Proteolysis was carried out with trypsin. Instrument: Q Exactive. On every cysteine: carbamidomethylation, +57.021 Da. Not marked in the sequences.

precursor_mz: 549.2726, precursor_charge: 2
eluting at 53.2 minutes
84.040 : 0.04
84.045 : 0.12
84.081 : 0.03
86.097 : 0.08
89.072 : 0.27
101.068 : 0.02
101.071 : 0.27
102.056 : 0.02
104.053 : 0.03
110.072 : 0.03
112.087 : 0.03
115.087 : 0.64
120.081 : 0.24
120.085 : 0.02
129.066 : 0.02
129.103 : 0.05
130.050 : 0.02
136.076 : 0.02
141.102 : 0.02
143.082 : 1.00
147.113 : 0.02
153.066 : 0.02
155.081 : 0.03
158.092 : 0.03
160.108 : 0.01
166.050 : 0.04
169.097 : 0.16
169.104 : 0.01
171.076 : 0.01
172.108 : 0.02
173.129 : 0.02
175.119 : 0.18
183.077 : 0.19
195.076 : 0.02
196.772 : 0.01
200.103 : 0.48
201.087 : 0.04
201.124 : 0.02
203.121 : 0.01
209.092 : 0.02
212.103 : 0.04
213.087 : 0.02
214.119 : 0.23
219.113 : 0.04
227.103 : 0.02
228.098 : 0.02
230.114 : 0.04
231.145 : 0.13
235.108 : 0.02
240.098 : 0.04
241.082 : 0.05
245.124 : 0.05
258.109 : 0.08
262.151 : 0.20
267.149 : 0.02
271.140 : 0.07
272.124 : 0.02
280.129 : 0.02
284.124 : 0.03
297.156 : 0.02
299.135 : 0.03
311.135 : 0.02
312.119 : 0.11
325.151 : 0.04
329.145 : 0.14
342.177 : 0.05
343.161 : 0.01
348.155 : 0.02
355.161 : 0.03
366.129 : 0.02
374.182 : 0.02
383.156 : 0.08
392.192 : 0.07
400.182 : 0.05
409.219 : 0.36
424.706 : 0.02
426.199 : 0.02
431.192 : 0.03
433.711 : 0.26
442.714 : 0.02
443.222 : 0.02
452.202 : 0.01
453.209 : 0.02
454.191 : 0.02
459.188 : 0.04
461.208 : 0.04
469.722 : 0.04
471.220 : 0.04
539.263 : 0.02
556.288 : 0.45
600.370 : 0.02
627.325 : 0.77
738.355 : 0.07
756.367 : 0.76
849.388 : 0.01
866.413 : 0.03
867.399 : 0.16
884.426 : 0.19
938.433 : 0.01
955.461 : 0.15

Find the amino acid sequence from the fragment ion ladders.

Charge 2+ and m/z 549.2726 put the neutral mass of the precursor at 1096.531 Da.

The y ladder begins at 19.018 (water plus a proton) and is read from the C-terminus:
y1 175.119: +156.101 = R
y2 262.151: +87.032 = S
y3 409.219: +147.068 = F
y4 556.288: +147.069 = F
y5 627.325: +71.037 = A
y6 756.367: +129.042 = E
y7 884.426: +128.059 = Q
y8 955.461: +71.035 = A
Final y -> MH+: 142.08 = maybe A + A

Here is the b series, read from the N-terminus and starting from a proton (1.007):
b2 143.082: +142.075 = maybe A + A
b3 214.119: +71.037 = A
b4 342.177: +128.058 = Q
b5 471.220: +129.043 = E

What the steps support is [142.075]AQEAFFSR; they leave the rest open.

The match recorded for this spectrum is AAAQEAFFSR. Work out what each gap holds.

142.075 Da is AA, whose residues add up to 142.074.
Peptide mass: 1096.530 Da (calculated).

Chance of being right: 0.99
Peak identities: {"175.119": "y1+", "262.151": "y2+", "409.219": "y3+", "556.288": "y4+", "627.325": "y5+", "756.367": "y6+", "884.426": "y7+", "442.714": "y7++", "955.461": "y8+", "143.082": "b2+", "214.119": "b3+", "342.177": "b4+", "471.220": "b5+", "158.092": "y1-NH3+", "245.124": "y2-NH3+", "392.192": "y3-NH3+", "539.263": "y4-NH3+", "738.355": "y6-H2O+", "866.413": "y7-H2O+", "867.399": "y7-NH3+", "433.711": "y7-H2O++", "938.433": "y8-NH3+", "469.722": "y8-NH3++", "325.151": "b4-NH3+", "453.209": "b5-H2O+", "454.191": "b5-NH3+", "115.087": "a2+", "443.222": "a5+", "172.108": "int(AQ-CO)", "183.077": "int(EA-H2O)", "200.103": "int(AQ)", "201.087": "int(EA)", "219.113": "int(AF)", "230.114": "int(QE-CO)", "235.108": "int(FS)", "240.098": "int(QE-H2O)", "258.109": "int(QE)", "271.140": "int(AAQ)", "311.135": "int(AQE-H2O)", "329.145": "int(AQE)", "348.155": "int(EAF)", "400.182": "int(AAQE)", "84.045": "E-H2O immonium", "101.071": "Q immonium", "102.056": "E immonium", "112.087": "R-NH3 immonium", "120.081": "F immonium"}